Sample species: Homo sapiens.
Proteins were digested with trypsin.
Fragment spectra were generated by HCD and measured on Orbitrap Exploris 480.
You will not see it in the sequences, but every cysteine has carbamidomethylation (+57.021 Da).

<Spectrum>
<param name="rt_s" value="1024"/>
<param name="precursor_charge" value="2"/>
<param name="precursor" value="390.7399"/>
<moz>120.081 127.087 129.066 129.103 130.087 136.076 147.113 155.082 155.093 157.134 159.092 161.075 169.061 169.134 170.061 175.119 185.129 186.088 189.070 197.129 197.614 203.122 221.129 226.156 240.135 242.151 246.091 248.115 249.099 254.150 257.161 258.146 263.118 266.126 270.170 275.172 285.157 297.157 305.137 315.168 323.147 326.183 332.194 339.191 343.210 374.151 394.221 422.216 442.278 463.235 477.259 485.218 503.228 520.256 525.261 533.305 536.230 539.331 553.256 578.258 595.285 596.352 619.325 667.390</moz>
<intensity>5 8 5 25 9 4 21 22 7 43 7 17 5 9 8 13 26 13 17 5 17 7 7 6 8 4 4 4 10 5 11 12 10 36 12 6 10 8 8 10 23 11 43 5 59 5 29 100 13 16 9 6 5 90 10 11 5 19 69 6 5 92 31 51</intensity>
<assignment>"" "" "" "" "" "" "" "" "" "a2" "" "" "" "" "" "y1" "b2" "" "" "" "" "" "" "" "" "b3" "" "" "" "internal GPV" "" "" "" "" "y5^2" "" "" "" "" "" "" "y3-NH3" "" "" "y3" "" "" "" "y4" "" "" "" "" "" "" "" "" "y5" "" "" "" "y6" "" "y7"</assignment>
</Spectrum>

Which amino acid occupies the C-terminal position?
Arginine, symbol R.

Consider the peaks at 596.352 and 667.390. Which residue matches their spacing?
The gap amounts to 71.038; the matching residue is alanine (A) at residue mass 71.037.

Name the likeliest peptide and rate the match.
LAGPVPAR, probability 0.99

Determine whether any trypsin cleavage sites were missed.
The peptide contains none.

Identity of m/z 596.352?
m/z 596.352 = y6; the last 6 residues (GPVPAR), charge 1+.

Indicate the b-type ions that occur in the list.
b2 and b3.